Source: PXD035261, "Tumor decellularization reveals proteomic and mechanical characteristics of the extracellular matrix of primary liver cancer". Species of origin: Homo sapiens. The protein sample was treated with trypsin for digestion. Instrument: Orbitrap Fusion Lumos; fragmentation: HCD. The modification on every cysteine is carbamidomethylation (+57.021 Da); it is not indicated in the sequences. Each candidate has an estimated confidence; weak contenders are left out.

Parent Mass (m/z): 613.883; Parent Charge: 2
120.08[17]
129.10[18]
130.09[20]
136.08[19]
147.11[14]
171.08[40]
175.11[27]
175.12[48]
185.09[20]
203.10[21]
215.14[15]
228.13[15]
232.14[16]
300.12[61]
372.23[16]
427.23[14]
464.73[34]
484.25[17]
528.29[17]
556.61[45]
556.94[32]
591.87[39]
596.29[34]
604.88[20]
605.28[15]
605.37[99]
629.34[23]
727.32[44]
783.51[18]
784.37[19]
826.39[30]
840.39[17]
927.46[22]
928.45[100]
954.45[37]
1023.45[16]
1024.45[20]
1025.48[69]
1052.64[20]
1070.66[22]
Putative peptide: RLLIVSTPTAR
Confidence: 90%
PTMs: none; Formula: C54H99N17O15; Theoretical neutral mass: 1225.7507 Da; Matched intensity: 20%; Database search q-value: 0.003; Protein match: Sushi repeat-containing protein SRPX (SRPX, P78539); Location: 341-351; Organism: Homo sapiens; Neutral mass: 1225.751 Da; Order not fixed by the main ion series: L2-T7, P8-A10
Fragment annotation: 175.12 y1 | 427.23 y4-NH3 | 604.88 parent-H2O^2+ | 605.37 parent-NH3^2+ | 783.51 b7 | 1052.64 b10 | 1070.66 y10